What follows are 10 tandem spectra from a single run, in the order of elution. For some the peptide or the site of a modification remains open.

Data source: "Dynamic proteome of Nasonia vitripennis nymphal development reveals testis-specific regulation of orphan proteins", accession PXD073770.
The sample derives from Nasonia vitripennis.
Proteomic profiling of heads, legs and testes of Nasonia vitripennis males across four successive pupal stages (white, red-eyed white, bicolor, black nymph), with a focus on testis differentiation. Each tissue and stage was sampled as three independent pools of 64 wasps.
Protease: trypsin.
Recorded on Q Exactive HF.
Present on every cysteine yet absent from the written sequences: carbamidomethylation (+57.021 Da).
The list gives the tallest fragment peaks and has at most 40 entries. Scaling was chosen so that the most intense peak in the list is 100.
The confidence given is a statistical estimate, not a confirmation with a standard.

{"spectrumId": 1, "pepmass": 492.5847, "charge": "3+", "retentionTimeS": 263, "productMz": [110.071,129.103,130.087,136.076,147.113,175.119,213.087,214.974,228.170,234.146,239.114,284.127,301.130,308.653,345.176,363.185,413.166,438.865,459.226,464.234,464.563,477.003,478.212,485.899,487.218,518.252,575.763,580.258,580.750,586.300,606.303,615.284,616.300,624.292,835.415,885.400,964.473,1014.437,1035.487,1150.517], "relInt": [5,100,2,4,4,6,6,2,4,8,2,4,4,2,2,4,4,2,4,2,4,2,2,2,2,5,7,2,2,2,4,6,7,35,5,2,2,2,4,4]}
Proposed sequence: VKPDAETQKDESK as its M+1 isotope
Match probability: 99%
Modifications: none
Molecular formula: C61H103N17O25
Calculated monoisotopic mass: 1473.7311 Da
Explained intensity: 77%
Bonds covered: 11 of 12
Peak identities: 129.103 = y(1)-H2O+, 130.087 = y(1)-NH3+, 147.113 = y(1)+, 228.170 = b(2)+, 234.146 = y(2)+, 345.176 = y(3)-H2O+, 363.185 = y(3)+, 413.166 = int(PDAE), 459.226 = y(12)+++, 478.212 = y(4)+, 518.252 = y(9)++, 575.763 = y(10)++, 606.303 = y(5)+, 615.284 = y(11)-H2O++, 624.292 = y(11)++, 835.415 = y(7)+, 964.473 = y(8)+, 1035.487 = y(9)+, 1150.517 = y(10)+

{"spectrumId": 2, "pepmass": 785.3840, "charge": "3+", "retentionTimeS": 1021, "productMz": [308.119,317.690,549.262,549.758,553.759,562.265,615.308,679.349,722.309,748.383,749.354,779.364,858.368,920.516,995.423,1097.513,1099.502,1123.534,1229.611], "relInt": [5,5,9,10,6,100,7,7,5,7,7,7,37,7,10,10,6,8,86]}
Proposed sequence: GRQEASNDHKPEVEINTASNR as its M+2 isotope
Match probability: 60%
Peak identities: 562.265 = b(10)++, 615.308 = y(11)++, 679.349 = y(12)++, 858.368 = b(8)+, 995.423 = b(9)+, 1229.611 = y(11)+

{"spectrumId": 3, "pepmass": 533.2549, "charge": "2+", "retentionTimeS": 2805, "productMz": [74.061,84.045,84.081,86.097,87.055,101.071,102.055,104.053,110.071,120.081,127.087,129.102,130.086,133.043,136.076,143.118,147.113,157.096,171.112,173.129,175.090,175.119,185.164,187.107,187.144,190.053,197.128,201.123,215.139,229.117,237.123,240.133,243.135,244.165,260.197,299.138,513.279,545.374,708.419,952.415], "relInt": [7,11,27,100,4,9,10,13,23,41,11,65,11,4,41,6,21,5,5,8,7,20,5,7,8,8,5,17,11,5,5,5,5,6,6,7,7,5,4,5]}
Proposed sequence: LGEW[Dioxidation]AGLCK
Match probability: 35%
Peak identities: 84.045 = Imm-E-H2O, 84.081 = Imm-K-NH3, 86.097 = Imm-L/I, 102.055 = Imm-E, 129.102 = y(1)-H2O+, 130.086 = y(1)-NH3+, 133.043 = Imm-C(cam), 143.118 = a(2)+, 147.113 = y(1)+, 171.112 = b(2)+, 952.415 = y(8)+

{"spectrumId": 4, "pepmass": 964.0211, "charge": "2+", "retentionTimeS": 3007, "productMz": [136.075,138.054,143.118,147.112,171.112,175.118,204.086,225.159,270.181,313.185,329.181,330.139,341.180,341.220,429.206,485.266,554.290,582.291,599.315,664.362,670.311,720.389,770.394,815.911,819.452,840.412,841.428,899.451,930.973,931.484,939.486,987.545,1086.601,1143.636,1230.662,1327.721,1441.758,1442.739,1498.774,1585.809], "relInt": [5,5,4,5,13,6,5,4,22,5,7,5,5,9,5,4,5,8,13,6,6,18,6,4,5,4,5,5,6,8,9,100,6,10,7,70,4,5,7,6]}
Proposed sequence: AVVASGNPSGVPAVSSSLQAK as its M+1 isotope
Match probability: 99%
Modifications: none
Molecular formula: C82H140N24O29
Calculated monoisotopic mass: 1925.0218 Da
Explained intensity: 81%
Bonds covered: 13 of 20
Peak identities: 143.118 = a(2)+, 147.112 = y(1)+, 171.112 = b(2)+, 270.181 = b(3)+, 313.185 = int(LQA), 329.181 = y(3)-NH3+, 330.139 = int(ASGN), 341.180 = int(PSGV), 341.220 = b(4)+, 485.266 = b(6)+, 582.291 = b(7)-NH3+, 599.315 = b(7)+, 664.362 = y(14)++, 720.389 = y(7)+, 819.452 = y(8)+, 840.412 = b(10)+, 939.486 = b(11)+, 987.545 = y(10)+, 1086.601 = y(11)+, 1143.636 = y(12)+, 1230.662 = y(13)+, 1327.721 = y(14)+, 1441.758 = y(15)+, 1498.774 = y(16)+, 1585.809 = y(17)+

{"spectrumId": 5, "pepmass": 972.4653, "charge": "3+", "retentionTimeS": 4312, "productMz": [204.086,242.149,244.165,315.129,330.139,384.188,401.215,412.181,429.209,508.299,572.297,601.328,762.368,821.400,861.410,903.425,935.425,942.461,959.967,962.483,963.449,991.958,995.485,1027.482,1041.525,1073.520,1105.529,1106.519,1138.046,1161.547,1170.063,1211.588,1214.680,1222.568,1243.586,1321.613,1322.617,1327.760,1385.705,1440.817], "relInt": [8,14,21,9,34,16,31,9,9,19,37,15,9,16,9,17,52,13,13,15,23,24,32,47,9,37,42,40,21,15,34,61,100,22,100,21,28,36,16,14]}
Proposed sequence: ASNGVFEGVAIGGDRYPGTTFMDHIM[Oxidation]R as its M+1 isotope
Match probability: 85%
Modifications: oxidation on M26
Molecular formula: C126H192N36O40S2
Calculated monoisotopic mass: 2913.3538 Da
Explained intensity: 62%
Bonds covered: 9 of 26
Peak identities: 242.149 = int(AIG), 330.139 = b(4)+, 401.215 = a(5)+, 412.181 = b(5)-NH3+, 429.209 = b(5)+, 508.299 = y(4)-CH4SO+, 572.297 = y(4)+, 861.410 = b(9)+, 903.425 = y(16)-CH4SO++, 935.425 = y(16)++, 959.967 = y(17)-CH4SO++, 991.958 = y(17)++, 995.485 = y(18)-CH4SO++, 1027.482 = y(18)++, 1105.529 = y(20)++, 1138.046 = y(21)-CH4SO++, 1161.547 = y(21)-NH3++, 1170.063 = y(21)++, 1211.588 = y(22)-CH4SO++, 1243.586 = y(22)++, 1321.613 = y(11)+, 1322.617 = y(11)+ 13C

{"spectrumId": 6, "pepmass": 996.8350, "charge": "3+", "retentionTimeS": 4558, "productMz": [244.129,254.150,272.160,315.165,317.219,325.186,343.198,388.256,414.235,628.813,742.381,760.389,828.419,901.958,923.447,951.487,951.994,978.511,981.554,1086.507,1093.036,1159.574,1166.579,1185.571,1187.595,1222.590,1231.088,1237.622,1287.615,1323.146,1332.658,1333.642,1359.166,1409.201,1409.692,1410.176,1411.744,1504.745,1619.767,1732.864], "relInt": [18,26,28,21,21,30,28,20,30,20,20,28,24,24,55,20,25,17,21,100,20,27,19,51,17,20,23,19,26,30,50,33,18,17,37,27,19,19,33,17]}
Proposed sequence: AVTAALENGYKHIDTAFVYYNEEAIGK as its M+1 isotope
Match probability: 99%
Modifications: none
Molecular formula: C136H203N33O43
Calculated monoisotopic mass: 2986.4713 Da
Explained intensity: 80%
Bonds covered: 16 of 26
Peak identities: 244.129 = int(TAA), 254.150 = b(3)-H2O+, 272.160 = b(3)+, 315.165 = y(6)-NH3++, 317.219 = y(3)+, 325.186 = b(4)-H2O+, 343.198 = b(4)+, 388.256 = y(4)+, 414.235 = b(5)+, 742.381 = b(14)++, 760.389 = y(7)+, 828.419 = b(16)++, 901.958 = b(17)++, 923.447 = y(8)+, 951.487 = b(18)++, 951.994 = b(18)++ 13C, 1086.507 = y(9)+, 1166.579 = y(20)++, 1185.571 = y(10)+, 1222.590 = y(21)-NH3++, 1231.088 = y(21)++, 1237.622 = b(12)-H2O+, 1287.615 = y(22)++, 1323.146 = y(23)++, 1332.658 = y(11)+, 1409.201 = y(25)++, 1409.692 = y(25)++ 13C, 1504.745 = y(13)+, 1619.767 = y(14)+, 1732.864 = y(15)+

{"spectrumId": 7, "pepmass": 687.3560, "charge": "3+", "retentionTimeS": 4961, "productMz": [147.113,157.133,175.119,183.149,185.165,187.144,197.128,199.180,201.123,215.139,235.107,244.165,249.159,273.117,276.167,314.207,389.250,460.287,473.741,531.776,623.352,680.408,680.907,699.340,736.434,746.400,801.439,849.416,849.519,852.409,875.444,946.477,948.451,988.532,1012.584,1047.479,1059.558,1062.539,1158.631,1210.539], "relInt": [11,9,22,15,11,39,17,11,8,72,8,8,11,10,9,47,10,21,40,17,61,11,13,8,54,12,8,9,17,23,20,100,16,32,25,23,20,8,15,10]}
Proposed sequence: MTEDKGNTAVYLLYALTR as its M+1 isotope
Match probability: 90%
Modifications: none
Molecular formula: C91H147N23O29S
Calculated monoisotopic mass: 2058.0456 Da
Explained intensity: 30%
Bonds covered: 8 of 17
Peak identities: 175.119 = y(1)+, 273.117 = int(GNT), 276.167 = y(2)+, 389.250 = y(3)+, 460.287 = y(4)+, 623.352 = y(5)+, 736.434 = y(6)+, 849.519 = y(7)+, 1012.584 = y(8)+, 1047.479 = b(10)+, 1210.539 = b(11)+

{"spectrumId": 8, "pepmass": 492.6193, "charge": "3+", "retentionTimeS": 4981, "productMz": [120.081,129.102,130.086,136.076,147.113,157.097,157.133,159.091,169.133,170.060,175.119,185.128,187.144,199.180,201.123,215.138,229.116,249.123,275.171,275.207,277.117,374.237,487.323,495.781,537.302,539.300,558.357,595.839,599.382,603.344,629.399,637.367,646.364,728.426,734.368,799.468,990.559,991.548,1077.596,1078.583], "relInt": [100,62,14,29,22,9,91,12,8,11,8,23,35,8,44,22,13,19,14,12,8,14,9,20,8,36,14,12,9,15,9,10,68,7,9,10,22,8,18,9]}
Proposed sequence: AITLSPELAALVGAK with a sodium ion in place of a proton (+21.982 Da); the site is not settled
Match probability: 90%
Peak identities: 129.102 = y(1)-H2O+, 130.086 = y(1)-NH3+, 147.113 = y(1)+, 157.097 = int(VG), 157.133 = a(2)+, 185.128 = b(2)+, 187.144 = int(IT-CO), 201.123 = y(2)-NH3+, 215.138 = int(IT), 275.171 = y(3)+, 374.237 = y(4)+, 487.323 = y(5)+, 495.781 = y(10)++, 539.300 = y(11)++, 558.357 = y(6)+, 595.839 = y(12)++, 629.399 = y(7)+, 646.364 = y(13)++, 734.368 = b(7)+, 990.559 = y(10)+, 1077.596 = y(11)+

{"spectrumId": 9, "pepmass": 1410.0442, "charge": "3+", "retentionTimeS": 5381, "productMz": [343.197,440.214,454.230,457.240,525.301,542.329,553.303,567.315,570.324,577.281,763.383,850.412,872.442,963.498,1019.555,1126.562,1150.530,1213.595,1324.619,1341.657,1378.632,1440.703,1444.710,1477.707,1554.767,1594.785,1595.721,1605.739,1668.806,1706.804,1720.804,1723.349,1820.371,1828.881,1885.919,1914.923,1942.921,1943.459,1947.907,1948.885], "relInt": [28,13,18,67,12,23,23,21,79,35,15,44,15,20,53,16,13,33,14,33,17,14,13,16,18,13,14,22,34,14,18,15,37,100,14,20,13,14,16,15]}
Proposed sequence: TQLNIPDQETVVNTIKNQSSTFVNNVQSYISSVSEDVK as its M+2 isotope
Match probability: 80%
Peak identities: 343.197 = b(3)+, 440.214 = b(4)-NH3+, 454.230 = int(IPDQ), 457.240 = b(4)+, 542.329 = a(5)+, 553.303 = b(5)-NH3+, 570.324 = b(5)+, 577.281 = y(5)+, 763.383 = y(7)+, 850.412 = y(8)+, 963.498 = y(9)+, 1126.562 = y(10)+, 1213.595 = y(11)+, 1324.619 = y(12)-NH3+, 1341.657 = y(12)+, 1444.710 = y(26)++, 1554.767 = y(14)+, 1668.806 = y(15)+, 1723.349 = b(31)-H2O++, 1820.371 = y(33)-NH3++, 1828.881 = y(33)++

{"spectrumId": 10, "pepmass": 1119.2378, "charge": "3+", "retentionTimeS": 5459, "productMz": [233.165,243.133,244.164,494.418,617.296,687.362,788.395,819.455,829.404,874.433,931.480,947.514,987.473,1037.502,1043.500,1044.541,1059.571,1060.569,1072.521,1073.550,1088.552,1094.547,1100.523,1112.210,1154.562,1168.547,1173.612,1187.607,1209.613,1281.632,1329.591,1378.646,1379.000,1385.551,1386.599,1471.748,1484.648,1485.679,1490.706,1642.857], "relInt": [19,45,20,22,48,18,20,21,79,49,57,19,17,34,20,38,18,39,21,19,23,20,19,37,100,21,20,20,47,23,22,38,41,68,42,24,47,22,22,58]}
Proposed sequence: LLDFN[Deamidated]QKLDITLLDNIVGCMYSGIGEQQR as its M+1 isotope
Match probability: 30%
Runners-up: LLDFNQKLDITLLDNIVGCMYSGIGEQQR as its M+2 isotope, 25%; LLDFNQ[Deamidated]KLDITLLDNIVGCMYSGIGEQQR as its M+1 isotope, 5%
Peak identities, assuming the first: 617.296 = y(5)+, 874.433 = y(8)+, 1037.502 = y(9)+, 1043.500 = y(27)+++, 1088.552 = b(9)+, 1168.547 = y(10)+, 1484.648 = y(13)+